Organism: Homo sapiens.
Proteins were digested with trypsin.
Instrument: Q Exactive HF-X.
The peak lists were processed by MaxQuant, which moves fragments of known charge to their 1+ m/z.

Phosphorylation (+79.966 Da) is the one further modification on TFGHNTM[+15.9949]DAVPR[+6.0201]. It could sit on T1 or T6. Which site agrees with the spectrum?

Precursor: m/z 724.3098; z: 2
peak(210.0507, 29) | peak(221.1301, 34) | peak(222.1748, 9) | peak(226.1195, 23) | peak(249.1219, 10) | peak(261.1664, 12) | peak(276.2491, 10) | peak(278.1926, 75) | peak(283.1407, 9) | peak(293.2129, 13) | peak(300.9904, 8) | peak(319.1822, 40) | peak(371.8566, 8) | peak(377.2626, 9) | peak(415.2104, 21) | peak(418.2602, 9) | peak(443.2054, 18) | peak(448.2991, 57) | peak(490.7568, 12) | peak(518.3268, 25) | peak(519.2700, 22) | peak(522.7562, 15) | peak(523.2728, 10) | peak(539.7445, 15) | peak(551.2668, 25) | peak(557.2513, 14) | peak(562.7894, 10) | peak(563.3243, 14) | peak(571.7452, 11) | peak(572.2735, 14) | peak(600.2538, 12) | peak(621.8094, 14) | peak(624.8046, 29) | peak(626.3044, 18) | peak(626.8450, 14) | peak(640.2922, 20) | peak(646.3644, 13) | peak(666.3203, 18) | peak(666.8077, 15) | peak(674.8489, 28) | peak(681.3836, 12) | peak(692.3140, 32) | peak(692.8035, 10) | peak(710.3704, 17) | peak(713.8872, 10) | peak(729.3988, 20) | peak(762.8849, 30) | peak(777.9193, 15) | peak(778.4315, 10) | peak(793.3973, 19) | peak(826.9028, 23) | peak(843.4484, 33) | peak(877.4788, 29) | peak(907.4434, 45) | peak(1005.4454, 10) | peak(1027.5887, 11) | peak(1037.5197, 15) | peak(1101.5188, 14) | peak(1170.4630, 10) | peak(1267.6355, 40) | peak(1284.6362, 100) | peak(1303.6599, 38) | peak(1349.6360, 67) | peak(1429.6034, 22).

Compatible with b4 at 443.2054, b5 at 557.2513 and y10^2 at 600.2538: T6. Not compatible: T1. The modification resides on T6; written in full, TFGHNT[+79.9663]M[+15.9949]DAVPR[+6.0201].

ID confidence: very high, 99%
Peak annotations: 221.1301 (a2), 249.1219 (b2), 261.1664 (y2-NH3), 278.1926 (y2), 377.2626 (y3), 415.2104 (a4), 443.2054 (b4), 448.2991 (y4), 522.7562 (y9-H3PO4^2), 539.7445 (y9-CH4SO^2), 551.2668 (y10-H3PO4^2), 557.2513 (b5), 563.3243 (y5), 571.7452 (y9^2), 600.2538 (y10^2), 624.8046 (y11-H3PO4^2), 640.2922 (b6-H3PO4), 646.3644 (y6-CH4SO), 692.3140 (precursor-CH4SO^2), 710.3704 (y6), 793.3973 (y7-H3PO4), 907.4434 (y8-H3PO4), 1101.5188 (y10-H3PO4)